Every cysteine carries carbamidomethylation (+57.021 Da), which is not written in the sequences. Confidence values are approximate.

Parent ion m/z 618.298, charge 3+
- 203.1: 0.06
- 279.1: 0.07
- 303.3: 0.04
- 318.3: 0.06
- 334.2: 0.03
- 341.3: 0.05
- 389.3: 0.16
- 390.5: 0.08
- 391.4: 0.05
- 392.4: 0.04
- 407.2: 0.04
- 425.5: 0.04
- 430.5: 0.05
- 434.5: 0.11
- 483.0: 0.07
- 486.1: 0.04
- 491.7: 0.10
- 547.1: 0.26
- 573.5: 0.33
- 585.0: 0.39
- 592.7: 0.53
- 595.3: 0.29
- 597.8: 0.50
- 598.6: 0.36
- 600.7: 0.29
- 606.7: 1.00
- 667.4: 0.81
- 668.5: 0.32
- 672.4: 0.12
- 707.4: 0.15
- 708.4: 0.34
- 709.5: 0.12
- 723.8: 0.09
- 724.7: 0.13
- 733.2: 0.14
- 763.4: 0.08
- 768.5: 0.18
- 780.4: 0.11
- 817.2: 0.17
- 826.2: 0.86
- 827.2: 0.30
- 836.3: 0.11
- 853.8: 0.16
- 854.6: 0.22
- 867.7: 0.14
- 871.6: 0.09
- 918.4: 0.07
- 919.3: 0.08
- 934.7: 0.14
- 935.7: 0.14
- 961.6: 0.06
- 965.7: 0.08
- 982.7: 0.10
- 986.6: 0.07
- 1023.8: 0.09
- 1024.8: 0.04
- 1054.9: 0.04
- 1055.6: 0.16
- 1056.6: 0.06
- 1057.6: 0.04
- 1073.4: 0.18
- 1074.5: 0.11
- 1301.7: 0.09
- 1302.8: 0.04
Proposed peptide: TTGFGMIYDSLDYAK(+43.01)K (very likely)
Mods: carbamylation on K15
Bonds covered: 12 of 15
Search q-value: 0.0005
Measured neutral mass: 1851.872 Da
Peak identities: 203.1: b_2, 318.3: y_2, 334.2: y_5++, 389.3: y_3, 407.2: b_4, 434.5: y_7++, 491.7: y_8++, 573.5: y_9++, 585.0: y_15+++ or b_11-H2O++, 595.3: b_6, 667.4: y_5, 668.5: y_5 13C, 708.4: b_7, 709.5: b_7 13C, 723.8: y_12++ or b_13-H2O++, 733.2: b_13++, 763.4: y_6-NH3, 768.5: b_14++, 780.4: y_6, 826.2: y_14++, 853.8: b_15++, 867.7: y_7 or y_15-H2O++, 871.6: b_8, 982.7: y_8, 986.6: b_9, 1073.4: b_10, 1074.5: b_10 13C, 1301.7: b_12, 1302.8: b_12 13C

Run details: Species in the dataset: Homo sapiens and Mus musculus. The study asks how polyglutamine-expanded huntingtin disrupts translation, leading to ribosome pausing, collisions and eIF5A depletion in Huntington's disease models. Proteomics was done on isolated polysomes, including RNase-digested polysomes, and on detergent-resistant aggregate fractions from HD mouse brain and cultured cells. Sample conditions: method: CID, ion trap MS/MS peak list (MaxQuant). The digest was prepared with trypsin. Fragment m/z values are accurate only to about 0.5.